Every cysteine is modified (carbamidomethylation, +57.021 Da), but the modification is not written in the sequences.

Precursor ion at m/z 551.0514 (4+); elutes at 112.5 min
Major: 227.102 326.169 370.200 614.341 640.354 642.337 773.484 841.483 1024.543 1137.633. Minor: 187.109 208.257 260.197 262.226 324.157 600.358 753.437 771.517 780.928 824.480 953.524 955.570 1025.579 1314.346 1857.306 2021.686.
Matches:
* SGRPPFPPEVLAEALNTHLR: 90%
Modifications: none | Elemental formula: C99H157N29O28 | Monoisotopic mass: 2200.1753 Da | Mass error: +0.5 ppm | Bonds covered: 8 of 19 | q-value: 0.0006 | Protein match: tRNA pseudouridine synthase-like 1 (PUSL1, Q8N0Z8) | Species: Homo sapiens
Peaks accounted for: 227.102 = int. PE; 324.157 = int. PPE; 326.169 = int. PEV; 370.200 = b7++; 614.341 = a6; 640.354 = y5; 642.337 = b6; 753.437 = y6; 824.480 = y7; 953.524 = y8; 1024.543 = y9; 1137.633 = y10

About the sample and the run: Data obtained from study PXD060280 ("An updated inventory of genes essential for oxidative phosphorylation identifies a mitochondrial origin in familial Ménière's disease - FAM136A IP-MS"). Organism: Homo sapiens. Digestion protease: trypsin. Fragment spectra were generated by HCD and measured on Orbitrap Exploris 480.